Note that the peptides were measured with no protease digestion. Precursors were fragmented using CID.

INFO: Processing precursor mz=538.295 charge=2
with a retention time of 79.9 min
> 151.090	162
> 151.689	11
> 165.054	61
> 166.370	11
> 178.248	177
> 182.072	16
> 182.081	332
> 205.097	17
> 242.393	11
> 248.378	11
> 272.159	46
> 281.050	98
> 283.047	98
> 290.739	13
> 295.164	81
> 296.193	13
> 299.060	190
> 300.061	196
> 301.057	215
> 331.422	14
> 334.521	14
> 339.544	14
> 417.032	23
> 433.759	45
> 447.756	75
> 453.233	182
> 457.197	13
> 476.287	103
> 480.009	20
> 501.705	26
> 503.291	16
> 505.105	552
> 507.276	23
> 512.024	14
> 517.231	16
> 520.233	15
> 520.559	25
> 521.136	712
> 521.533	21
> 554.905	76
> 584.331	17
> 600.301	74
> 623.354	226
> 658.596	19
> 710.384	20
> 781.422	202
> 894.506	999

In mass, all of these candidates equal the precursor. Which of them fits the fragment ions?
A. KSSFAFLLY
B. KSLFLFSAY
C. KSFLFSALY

KSFLFSALY, candidate C. How many b and y ions does each candidate match? 5 for A, 5 for B and 10 for C.

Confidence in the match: very high, 98%
Ion assignments: 182.081 y1, 272.159 SAL internal, 295.164 y2, 447.756 b8++, 453.233 y4, 476.287 b4, 600.301 y5, 623.354 b5, 710.384 b6, 781.422 b7, 894.506 b8